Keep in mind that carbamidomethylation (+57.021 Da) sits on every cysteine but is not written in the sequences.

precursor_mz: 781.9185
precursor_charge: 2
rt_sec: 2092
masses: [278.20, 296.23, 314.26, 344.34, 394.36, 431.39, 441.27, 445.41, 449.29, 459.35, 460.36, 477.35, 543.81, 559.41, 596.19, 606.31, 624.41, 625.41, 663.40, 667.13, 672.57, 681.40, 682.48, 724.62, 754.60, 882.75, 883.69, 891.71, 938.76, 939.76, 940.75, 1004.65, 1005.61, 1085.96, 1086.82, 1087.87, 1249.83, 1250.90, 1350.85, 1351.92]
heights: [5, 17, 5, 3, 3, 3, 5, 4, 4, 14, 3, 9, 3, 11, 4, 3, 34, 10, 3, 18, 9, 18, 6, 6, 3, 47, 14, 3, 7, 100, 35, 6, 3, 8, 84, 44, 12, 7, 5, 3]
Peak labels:
| m/z | ion |
|---|---|
| 445.41 | y(3) +FLR(+10.01) |
| 559.41 | y(4) +N |
| 672.57 | y(5) +L |
| 882.75 | y(7) +PI |
| 939.76 | y(8) +G |
| 1086.82 | y(9) +F |
| 1249.83 | y(10) +Y |
| 724.62 | y(12)++ +PT |
| 314.26 | b(3) +DPT |
| 477.35 | b(4) +Y |
| 624.41 | b(5) +F |
| 681.40 | b(6) +G |
| 891.71 | b(8) +PI |
| 1004.65 | b(9) +L |
| 667.13 | y(11)-H2O++ |
| 296.23 | b(3)-H2O |
| 459.35 | b(4)-H2O |
| 606.31 | b(5)-H2O |
| 663.40 | b(6)-H2O |
| 449.29 | a(4) |
| 460.36 | b(4)-H2O isotope |
| 625.41 | b(5) isotope |
| 682.48 | b(6) isotope |
| 883.69 | y(7) isotope |
| 940.75 | y(8) isotope |
| 1005.61 | b(9) isotope |
| 1087.87 | y(9) isotope |
| 1250.90 | y(10) isotope |
Top candidate: DPTYFGPILNFLR(+10.01)
Confidence in the match: 99%
Alternative assignments: none found
Modifications: a heavy SILAC label on R13
Molecular formula: C69[13C]6H109N13[15N]4O19
Monoisotopic mass: 1561.8168 Da
Precursor mass error: +3.6 ppm
Share of listed intensity explained: 91%
Backbone bonds with an ion: 8 of 12
From protein: Potassium channel tetramerisation domain containing 17 (Kctd17, E0CYQ0)
Species: Mus musculus
Neutral mass: 1561.822 Da

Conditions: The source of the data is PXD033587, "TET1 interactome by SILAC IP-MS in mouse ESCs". The sample originates from Mus musculus. The study asks whether TET1 has catalytic activity-independent functions at bivalent genes in mouse embryonic stem cells by mapping its protein interactome. FLAG-tagged TET1 immunoprecipitates were compared with empty-vector immunoprecipitates by SILAC, in two label-swapped biological replicates. Conditions of this sample: material: embryonic stem cells; silac mix: empty vector IP (light) vs Tet1 FLAG IP (heavy). Proteins were digested with trypsin. Instrument: LTQ Orbitrap Velos (fragmentation by CID). Fragment m/z values are accurate only to about 0.5.